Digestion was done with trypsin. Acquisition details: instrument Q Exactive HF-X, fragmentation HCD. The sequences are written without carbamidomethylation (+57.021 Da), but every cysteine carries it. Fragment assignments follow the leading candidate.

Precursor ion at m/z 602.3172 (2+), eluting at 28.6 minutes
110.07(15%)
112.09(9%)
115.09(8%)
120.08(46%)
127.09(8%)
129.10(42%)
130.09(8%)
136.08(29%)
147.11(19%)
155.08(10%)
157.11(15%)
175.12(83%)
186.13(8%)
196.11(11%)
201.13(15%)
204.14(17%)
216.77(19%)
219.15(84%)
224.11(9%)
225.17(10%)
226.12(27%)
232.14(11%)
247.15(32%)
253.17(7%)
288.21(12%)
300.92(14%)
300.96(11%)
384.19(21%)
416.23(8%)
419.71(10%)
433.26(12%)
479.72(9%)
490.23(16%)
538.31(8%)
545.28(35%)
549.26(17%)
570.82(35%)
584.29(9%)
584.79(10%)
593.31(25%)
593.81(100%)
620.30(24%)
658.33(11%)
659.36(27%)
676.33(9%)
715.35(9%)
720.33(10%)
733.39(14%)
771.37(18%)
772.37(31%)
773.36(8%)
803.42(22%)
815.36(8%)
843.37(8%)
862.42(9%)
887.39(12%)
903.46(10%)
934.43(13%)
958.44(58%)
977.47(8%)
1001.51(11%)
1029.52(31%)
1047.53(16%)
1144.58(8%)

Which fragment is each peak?
175.12 y1, 545.28 y5, 771.37 y7, 934.43 y8, 1047.53 y9, 433.26 b3, 659.36 b5, 803.42 b7, 1029.52 b9, 157.11 y1-H2O, 384.19 y3-NH3, 253.17 b2-NH3, 416.23 b3-NH3, 593.31 p-H2O²⁺, 593.81 p-NH3²⁺, 112.09 Imm-R-NH3, 136.08 Imm-Y

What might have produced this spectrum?
1. RLYPEGSPER	99%

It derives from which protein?
PTS mannose transporter subunit IID (levG, A0A1D2KE59, Brochothrix thermosphacta), residues 51 to 60.